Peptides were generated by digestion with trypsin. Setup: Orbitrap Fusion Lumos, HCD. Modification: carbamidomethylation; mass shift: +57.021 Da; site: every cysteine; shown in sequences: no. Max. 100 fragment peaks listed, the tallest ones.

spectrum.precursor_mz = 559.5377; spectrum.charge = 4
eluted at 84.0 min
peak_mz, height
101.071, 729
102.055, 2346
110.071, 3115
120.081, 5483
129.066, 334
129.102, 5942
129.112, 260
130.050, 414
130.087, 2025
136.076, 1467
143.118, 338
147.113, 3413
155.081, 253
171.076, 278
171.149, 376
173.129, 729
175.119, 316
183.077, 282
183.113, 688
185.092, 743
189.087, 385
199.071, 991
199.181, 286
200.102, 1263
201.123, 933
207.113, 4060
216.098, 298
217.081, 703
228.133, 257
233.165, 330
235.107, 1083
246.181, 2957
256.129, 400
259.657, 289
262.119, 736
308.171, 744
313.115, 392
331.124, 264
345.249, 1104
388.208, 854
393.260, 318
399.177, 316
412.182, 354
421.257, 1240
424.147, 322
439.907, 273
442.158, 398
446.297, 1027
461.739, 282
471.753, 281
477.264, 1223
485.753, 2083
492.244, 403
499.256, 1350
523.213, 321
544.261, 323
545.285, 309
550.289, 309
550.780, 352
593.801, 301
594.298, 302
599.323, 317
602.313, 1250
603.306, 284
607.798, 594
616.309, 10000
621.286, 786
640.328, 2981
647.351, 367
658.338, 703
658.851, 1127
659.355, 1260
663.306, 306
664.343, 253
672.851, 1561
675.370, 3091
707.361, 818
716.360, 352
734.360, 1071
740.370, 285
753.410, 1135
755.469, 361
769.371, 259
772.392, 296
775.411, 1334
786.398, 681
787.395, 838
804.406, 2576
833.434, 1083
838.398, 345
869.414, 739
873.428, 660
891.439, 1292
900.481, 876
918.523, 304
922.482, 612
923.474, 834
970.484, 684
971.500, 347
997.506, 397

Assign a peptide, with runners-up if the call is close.
SFKEEIVHFNISEDNTVVK [confident]

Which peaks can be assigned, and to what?
- 147.113: y1 +K
- 246.181: y2 +V
- 345.249: y3 +V
- 173.129: y3^2
- 446.297: y4 +T
- 675.370: y6 +DN
- 804.406: y7 +E
- 891.439: y8 +S
- 235.107: b2 +SF
- 492.244: b4 +KE
- 621.286: b5 +E
- 734.360: b6 +I
- 833.434: b7 +V
- 970.484: b8 +H
- 485.753: b8^2
- 616.309: b10^2 +FN
- 672.851: b11^2 +I
- 716.360: b12^2 +S
- 838.398: b14^2 +ED
- 129.102: y1-18
- 130.087: y1-17
- 658.338: y6-17
- 786.398: y7-18
- 873.428: y8-18
- 550.289: b9-18^2
- 550.780: b9-17^2
- 607.798: b10-17^2
- 664.343: b11-17^2
- 707.361: b12-18^2
- 207.113: a2
- 183.113: int IS-18
- 189.087: int SE-28
- 199.071: int SE-18
- 201.123: int IS
- 216.098: int NT
- 217.081: int SE
- 228.133: int NI
- 262.119: int FN
- 313.115: int DNT-18
- 331.124: int DNT
- 399.177: int HFN
- 102.055: Imm-E
- 110.071: Imm-H
- 120.081: Imm-F